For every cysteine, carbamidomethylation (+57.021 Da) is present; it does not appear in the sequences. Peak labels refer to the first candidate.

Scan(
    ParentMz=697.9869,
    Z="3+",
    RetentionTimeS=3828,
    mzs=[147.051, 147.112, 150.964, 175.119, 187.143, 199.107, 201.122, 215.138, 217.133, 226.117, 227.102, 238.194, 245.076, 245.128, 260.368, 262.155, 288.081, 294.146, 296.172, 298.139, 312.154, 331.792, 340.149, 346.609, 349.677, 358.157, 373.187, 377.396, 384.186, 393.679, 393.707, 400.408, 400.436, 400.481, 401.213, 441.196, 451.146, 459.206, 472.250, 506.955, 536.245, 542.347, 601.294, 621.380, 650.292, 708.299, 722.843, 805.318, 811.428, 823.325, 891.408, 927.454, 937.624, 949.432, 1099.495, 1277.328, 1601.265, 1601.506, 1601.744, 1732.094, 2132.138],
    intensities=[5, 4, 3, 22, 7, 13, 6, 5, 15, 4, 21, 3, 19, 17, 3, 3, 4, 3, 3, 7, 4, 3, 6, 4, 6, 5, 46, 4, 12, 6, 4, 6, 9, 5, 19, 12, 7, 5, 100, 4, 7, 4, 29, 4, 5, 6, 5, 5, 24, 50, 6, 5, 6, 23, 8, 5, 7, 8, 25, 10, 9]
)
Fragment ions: y_1 175.119, y_3 401.213, y_4 472.250, y_5 601.294, y_6++ 349.677, y_7 811.428, b_2 245.076, b_3 358.157, b_4 459.206, y_3-NH3 384.186, b_3-H2O 340.149, b_4-H2O 441.196, int. GDD 288.081, int. PEA 298.139, int. PFQ 373.187, int. YGDD 451.146, int. PFQY 536.245, int. PFQYGD 708.299
Potential peptides: {"EDLTPFQYGDDIPEAPER": "99%"}
Mass error: -2.1 ppm
Share of listed intensity explained: 49%
Bond coverage: 9 of 17
Protein match: Asparagine--tRNA ligase, cytoplasmic (G4LWW1)
Position in protein: 403-420
Neutral mass: 2090.939 Da

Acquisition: Organism of origin: Schistosoma mansoni. Experimental condition: material: esophageal fragment of adult worm; time: adult, 45 days after mouse infection. Digestion was done with trypsin. The experiment used Q Exactive HF as its mass spectrometer.